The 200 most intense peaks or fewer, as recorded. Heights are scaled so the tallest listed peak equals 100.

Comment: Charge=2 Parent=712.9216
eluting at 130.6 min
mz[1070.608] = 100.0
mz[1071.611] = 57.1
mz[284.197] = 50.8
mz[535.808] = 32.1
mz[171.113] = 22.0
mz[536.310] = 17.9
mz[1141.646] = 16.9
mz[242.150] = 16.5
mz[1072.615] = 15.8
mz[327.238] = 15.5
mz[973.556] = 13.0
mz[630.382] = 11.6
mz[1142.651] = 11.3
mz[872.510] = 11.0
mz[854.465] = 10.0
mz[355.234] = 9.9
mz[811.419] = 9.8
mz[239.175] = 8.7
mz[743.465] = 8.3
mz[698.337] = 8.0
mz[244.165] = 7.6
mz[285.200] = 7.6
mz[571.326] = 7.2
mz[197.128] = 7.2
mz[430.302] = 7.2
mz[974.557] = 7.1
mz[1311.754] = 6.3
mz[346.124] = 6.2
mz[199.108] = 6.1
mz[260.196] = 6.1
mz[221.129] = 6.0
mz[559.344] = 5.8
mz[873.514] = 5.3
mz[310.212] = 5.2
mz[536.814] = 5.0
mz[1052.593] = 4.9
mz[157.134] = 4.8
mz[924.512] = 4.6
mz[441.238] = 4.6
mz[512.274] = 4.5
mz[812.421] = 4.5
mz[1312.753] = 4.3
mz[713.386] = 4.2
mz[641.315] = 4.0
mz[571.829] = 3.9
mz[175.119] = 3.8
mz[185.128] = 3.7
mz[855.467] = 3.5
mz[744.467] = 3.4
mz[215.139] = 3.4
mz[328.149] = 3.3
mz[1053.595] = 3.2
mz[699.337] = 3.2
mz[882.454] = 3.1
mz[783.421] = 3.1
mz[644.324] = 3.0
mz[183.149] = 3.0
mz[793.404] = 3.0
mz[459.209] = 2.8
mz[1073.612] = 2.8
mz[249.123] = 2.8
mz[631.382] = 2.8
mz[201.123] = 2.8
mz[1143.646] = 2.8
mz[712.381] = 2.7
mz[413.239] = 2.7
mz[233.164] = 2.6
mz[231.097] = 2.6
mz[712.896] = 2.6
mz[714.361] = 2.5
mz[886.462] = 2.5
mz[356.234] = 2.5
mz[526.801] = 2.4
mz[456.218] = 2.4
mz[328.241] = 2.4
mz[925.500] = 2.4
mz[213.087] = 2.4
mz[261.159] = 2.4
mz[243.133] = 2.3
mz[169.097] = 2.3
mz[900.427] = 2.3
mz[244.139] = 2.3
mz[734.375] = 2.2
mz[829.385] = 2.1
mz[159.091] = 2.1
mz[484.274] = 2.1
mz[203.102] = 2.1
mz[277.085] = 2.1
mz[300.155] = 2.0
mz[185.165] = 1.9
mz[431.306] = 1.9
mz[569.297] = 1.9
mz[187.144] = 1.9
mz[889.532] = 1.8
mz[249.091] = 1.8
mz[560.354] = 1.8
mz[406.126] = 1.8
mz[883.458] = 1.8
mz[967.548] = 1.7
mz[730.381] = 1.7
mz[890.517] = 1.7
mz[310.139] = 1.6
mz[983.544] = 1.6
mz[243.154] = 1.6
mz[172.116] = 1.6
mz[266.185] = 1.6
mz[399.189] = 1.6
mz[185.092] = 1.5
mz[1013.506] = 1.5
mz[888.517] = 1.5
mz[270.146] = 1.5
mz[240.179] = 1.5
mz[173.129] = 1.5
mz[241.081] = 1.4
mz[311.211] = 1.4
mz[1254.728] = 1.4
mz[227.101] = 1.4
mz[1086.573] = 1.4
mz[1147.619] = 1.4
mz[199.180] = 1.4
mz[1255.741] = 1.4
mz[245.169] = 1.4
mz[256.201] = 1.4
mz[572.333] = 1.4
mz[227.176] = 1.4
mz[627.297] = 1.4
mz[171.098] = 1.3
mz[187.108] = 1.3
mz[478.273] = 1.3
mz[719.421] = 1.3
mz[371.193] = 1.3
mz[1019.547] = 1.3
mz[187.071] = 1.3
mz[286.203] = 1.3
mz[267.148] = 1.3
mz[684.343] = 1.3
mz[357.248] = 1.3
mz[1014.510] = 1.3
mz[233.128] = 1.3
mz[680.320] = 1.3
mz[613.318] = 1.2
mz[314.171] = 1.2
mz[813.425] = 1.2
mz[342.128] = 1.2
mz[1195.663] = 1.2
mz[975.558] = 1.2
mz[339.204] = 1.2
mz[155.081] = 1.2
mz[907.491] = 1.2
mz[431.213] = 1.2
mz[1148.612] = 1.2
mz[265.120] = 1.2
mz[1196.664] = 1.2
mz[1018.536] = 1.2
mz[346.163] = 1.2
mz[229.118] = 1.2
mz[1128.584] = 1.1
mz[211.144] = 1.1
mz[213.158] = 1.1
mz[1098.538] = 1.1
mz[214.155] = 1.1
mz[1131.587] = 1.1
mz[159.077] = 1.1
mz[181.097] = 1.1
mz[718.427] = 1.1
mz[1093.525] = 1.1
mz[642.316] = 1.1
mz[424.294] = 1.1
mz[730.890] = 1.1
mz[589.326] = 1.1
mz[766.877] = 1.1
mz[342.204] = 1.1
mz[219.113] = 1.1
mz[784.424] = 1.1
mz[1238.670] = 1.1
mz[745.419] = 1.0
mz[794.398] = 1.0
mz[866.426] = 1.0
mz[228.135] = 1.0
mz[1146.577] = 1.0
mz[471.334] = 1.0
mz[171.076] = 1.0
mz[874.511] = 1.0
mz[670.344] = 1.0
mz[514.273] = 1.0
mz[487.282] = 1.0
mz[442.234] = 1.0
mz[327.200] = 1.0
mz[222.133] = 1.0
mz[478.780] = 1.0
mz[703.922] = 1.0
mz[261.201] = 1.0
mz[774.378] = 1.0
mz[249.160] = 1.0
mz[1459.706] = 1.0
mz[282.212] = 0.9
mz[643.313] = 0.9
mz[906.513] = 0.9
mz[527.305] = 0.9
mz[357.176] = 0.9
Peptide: IGLAPTELAEGIIK
Confidence: 99%
Modified residues: none
Precursor mass error: +0.0 ppm
Backbone bonds with an ion: 11 of 13
Taxon: Aquifex aeolicus
Observed mass: 1423.829 Da
Residues whose order the peaks leave open: G11-I12, I13-K14
Assigned peaks:
157.134 → int LA-28
159.077 → int EG-28
169.097 → int AP
171.113 → b2
172.116 → b2 M+1
181.097 → int PT-18
185.128 → int LA
187.071 → int EG
199.108 → int PT
199.180 → int II-28
203.102 → int TE-28
213.087 → int TE-18
215.139 → int EL-28
227.176 → int II
231.097 → int TE
242.150 → int GLA
243.133 → int EL
243.154 → int GLA M+1
256.201 → a3
260.196 → y2
261.201 → y2 M+1
266.185 → b3-18
270.146 → int APT
284.197 → b3
285.200 → b3 M+1
286.203 → b3 M+2
300.155 → int EGI
310.139 → int PTE-18
314.171 → int ELA
327.238 → a4
328.149 → int PTE
328.241 → a4 M+1
339.204 → int GLAP
355.234 → b4
356.234 → b4 M+1
371.193 → int LAEG
399.189 → int APTE
413.239 → int EGII
430.302 → y4
431.306 → y4 M+1
478.273 → y9-18^2
487.282 → y9^2
512.274 → int PTELA
526.801 → y10-18^2
527.305 → y10-18^2 M+1
535.808 → y10^2
536.310 → y10^2 M+1
536.814 → y10^2 M+2
559.344 → y5
571.326 → y11^2
571.829 → y11^2 M+1
572.333 → y11^2 M+2
630.382 → y6
631.382 → y6 M+1
641.315 → int PTELAE
642.316 → int PTELAE M+1
703.922 → parent-18^2
743.465 → y7
744.467 → y7 M+1
872.510 → y8
873.514 → y8 M+1
874.511 → y8 M+2
973.556 → y9
974.557 → y9 M+1
975.558 → y9 M+2
1052.593 → y10-18
1053.595 → y10-18 M+1
1070.608 → y10
1071.611 → y10 M+1
1072.615 → y10 M+2
1073.612 → y10 M+3
1141.646 → y11
1142.651 → y11 M+1
1143.646 → y11 M+2
1254.728 → y12
1255.741 → y12 M+1
1311.754 → y13
1312.753 → y13 M+1

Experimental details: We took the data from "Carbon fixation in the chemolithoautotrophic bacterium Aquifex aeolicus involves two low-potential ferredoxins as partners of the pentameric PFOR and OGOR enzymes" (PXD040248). The material is from Aquifex aeolicus. The sample: strain: VF5; material: cells; medium: SME mineral medium with thiosulfate under H2/CO2; time: late exponential phase; extract: total protein extract (5% SDS), S-Trap digestion. Protein cleavage by trypsin. The measurements used Q Exactive as the mass spectrometer and HCD for fragmentation.